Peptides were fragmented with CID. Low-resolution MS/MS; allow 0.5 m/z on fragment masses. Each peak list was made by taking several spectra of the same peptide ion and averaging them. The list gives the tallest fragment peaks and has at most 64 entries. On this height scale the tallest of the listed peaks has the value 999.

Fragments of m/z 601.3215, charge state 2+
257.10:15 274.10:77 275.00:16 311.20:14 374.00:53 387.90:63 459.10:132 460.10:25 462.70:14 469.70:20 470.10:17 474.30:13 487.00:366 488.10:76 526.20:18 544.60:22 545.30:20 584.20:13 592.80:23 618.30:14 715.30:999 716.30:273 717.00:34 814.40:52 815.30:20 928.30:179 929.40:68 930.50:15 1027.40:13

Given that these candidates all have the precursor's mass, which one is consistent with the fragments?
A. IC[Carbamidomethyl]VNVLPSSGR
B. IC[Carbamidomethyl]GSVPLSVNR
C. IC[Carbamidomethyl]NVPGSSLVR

Choose C, IC[Carbamidomethyl]NVPGSSLVR. Matches among the b and y ions: 6 for A, 6 for B and 11 for C.

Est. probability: 0.99
Fragment assignments:
715.30 → y7
487.00 → b4
716.30 → y7 isotope
928.30 → b9 or y9
459.10 → a4
488.10 → b4 isotope
387.90 → b3
814.40 → y8
544.60 → y10++
470.10 → b4-NH3
474.30 → y4
1027.40 → b10
584.20 → b5